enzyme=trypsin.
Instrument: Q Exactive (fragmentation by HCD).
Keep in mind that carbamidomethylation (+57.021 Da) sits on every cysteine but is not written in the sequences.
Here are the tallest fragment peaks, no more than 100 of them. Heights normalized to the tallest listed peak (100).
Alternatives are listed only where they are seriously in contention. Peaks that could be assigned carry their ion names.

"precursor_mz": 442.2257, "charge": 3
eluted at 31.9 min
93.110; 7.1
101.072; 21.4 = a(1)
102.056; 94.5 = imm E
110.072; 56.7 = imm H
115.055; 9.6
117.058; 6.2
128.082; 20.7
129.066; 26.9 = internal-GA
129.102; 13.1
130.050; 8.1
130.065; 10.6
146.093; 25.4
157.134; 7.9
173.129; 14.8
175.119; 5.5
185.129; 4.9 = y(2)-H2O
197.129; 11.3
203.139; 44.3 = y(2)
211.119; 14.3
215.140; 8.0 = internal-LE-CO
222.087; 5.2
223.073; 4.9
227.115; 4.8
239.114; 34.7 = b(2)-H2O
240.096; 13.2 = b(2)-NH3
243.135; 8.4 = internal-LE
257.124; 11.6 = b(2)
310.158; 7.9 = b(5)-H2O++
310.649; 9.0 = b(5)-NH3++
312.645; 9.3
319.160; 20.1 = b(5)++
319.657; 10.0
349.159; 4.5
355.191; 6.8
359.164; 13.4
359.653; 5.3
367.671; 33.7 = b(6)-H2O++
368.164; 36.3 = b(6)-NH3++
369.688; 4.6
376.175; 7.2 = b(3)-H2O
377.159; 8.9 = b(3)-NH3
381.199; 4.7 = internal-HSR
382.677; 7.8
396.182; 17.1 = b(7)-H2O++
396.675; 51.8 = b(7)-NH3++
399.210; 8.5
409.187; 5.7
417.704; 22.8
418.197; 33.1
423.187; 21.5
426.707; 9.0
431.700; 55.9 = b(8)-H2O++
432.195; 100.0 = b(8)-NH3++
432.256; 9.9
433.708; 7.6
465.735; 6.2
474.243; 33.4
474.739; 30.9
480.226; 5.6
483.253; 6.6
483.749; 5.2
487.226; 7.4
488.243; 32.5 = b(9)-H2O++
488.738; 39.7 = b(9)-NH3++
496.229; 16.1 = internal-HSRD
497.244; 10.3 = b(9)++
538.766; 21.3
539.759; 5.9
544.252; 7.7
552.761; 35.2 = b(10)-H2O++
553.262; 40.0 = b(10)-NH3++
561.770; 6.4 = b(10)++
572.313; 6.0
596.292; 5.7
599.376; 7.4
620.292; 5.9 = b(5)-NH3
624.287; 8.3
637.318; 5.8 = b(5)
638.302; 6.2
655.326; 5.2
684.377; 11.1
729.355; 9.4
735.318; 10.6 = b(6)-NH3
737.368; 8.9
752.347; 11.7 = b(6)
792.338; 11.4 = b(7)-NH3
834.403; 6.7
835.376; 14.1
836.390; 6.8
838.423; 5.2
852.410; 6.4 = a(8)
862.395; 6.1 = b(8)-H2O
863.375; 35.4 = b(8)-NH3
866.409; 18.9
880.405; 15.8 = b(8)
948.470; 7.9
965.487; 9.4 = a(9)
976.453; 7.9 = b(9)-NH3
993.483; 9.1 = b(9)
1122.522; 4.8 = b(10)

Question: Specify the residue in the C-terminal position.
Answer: A (alanine).

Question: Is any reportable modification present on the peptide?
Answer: No modifications to list.

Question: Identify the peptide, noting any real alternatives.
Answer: QQHSRDGALELA
P(correct): 0.99
Next best: -